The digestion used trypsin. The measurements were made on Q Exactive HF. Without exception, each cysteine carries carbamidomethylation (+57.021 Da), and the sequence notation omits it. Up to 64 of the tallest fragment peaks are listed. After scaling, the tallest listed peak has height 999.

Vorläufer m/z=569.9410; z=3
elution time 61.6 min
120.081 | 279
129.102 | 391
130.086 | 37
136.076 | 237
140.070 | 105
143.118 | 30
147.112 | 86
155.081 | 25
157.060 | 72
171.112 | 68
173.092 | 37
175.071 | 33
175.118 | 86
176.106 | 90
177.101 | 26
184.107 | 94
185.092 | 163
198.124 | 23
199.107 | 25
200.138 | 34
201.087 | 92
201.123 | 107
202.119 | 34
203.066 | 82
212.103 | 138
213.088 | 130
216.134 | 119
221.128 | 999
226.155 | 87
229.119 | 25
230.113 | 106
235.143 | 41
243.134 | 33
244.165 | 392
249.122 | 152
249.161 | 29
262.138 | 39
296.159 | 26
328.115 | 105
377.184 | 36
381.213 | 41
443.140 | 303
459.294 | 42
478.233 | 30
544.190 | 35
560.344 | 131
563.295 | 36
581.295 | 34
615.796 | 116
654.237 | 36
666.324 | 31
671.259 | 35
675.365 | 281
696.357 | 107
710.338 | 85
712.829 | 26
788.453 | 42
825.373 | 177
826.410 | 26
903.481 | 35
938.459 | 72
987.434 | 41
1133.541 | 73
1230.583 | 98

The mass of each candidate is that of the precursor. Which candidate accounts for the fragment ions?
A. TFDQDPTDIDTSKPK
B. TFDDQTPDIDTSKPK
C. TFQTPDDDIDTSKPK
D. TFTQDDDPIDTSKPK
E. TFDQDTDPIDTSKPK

Answer: C (TFQTPDDDIDTSKPK). Ion types: b and y; matched: 8 for A, 8 for B, 14 for C, 10 for D and 7 for E.

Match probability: 99%
Peak annotations: 221.128 -> a2 | 244.165 -> y2 | 129.102 -> y1-18 | 443.140 -> internal PDDD | 675.365 -> y6 | 120.081 -> Imm-F | 185.092 -> internal PD-28 | 249.122 -> b2 | 212.103 -> internal QT-18 | 560.344 -> y5 | 213.088 -> internal PD | 216.134 -> internal SK | 615.796 -> y11(2+) | 201.123 -> internal DI-28 | 230.113 -> internal QT | 328.115 -> internal PDD | 1230.583 -> y11 | 226.155 -> y2-18 | 147.112 -> y1 | 1133.541 -> y10 | 171.112 -> internal TP-28 | 788.453 -> y7 | 459.294 -> y4 | 130.086 -> y1-17 | 377.184 -> b3 | 903.481 -> y8 | 202.119 -> internal QT-28 | 666.324 -> y12(2+) | 478.233 -> b4 | 229.119 -> internal DI | 199.107 -> internal TP | 198.124 -> internal SK-18